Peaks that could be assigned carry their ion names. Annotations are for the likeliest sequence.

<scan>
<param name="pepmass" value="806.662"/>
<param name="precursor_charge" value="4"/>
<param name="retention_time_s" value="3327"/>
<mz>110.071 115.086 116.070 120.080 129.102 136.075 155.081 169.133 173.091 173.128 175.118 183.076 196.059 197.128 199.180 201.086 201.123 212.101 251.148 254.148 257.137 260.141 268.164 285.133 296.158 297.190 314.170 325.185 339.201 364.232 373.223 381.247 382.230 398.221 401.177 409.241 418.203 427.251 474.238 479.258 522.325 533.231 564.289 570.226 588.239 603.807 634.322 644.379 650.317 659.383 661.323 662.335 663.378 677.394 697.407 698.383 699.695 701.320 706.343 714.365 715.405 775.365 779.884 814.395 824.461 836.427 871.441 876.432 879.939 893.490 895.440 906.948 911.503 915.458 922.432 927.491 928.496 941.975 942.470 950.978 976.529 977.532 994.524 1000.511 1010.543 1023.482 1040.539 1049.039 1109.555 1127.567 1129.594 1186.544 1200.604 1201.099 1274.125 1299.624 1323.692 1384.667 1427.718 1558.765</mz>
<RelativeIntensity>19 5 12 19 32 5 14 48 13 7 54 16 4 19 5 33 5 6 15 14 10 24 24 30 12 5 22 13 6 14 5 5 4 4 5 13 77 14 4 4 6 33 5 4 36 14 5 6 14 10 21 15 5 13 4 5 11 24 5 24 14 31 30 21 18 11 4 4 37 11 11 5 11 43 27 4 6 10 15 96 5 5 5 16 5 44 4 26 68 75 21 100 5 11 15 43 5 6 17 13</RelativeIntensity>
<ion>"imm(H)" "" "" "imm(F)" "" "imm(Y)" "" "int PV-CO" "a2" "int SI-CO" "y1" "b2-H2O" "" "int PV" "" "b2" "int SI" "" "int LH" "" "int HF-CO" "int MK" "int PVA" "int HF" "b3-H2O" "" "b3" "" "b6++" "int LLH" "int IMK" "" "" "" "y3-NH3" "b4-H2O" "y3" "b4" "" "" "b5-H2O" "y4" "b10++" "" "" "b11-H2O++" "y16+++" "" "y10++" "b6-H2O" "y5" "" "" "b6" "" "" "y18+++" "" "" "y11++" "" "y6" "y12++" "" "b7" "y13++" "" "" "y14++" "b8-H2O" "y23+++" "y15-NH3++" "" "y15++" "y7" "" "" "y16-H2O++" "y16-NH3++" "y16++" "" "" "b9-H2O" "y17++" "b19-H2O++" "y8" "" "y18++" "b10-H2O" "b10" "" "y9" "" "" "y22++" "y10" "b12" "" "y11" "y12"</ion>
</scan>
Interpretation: EAILLHFSTDPVAASIMKIYTFNKDQDR
Certainty: 99%
Modifications: none | Formula: C145H227N37O44S | Monoisotopic mass: 3222.6383 Da | Intensity explained: 80% | From protein: UBX domain-containing protein 6 (UBXN6, Q9BZV1) | Protein positions: 143-170 | Protein's organism: Homo sapiens | Measured neutral mass: 3222.619 Da

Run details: Source organism: Homo sapiens. The protein sample was treated with trypsin for digestion. Fragmentation mode: HCD.